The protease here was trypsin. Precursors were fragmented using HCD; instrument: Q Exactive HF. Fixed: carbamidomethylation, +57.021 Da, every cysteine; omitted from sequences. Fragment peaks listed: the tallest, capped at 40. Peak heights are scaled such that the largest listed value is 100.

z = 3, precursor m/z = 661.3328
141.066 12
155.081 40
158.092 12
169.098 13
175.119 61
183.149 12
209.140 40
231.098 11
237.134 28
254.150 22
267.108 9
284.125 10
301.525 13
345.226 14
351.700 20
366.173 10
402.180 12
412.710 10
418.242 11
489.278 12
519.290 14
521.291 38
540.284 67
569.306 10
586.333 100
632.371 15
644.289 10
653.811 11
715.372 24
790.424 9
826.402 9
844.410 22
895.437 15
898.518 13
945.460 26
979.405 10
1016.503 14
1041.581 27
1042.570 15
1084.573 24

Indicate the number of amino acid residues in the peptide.
20 residues long.

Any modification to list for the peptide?
No, there is none to report.

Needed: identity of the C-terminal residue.
Residue: arginine (R).

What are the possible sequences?
KHAAVMADAAATEEPAATAR
Match probability: 0.99

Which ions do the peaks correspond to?
* 158.092 = y1-NH3
* 175.119 = y1
* 412.710 = b8^2
* 418.242 = y4
* 489.278 = y5
* 569.306 = y6-NH3
* 586.333 = y6
* 715.372 = y7
* 826.402 = y8-H2O
* 844.410 = y8
* 895.437 = b9
* 945.460 = y9
* 1016.503 = y10

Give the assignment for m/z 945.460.
At m/z 945.460 the ion is y9, which denotes the last 9 residues (TEEPAATAR), charge 1+.

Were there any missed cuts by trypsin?
No cut occurred after K1, so the count is 1.

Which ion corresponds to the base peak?
m/z 586.333 is identified as y6, representing the last 6 residues (PAATAR), charge 1+.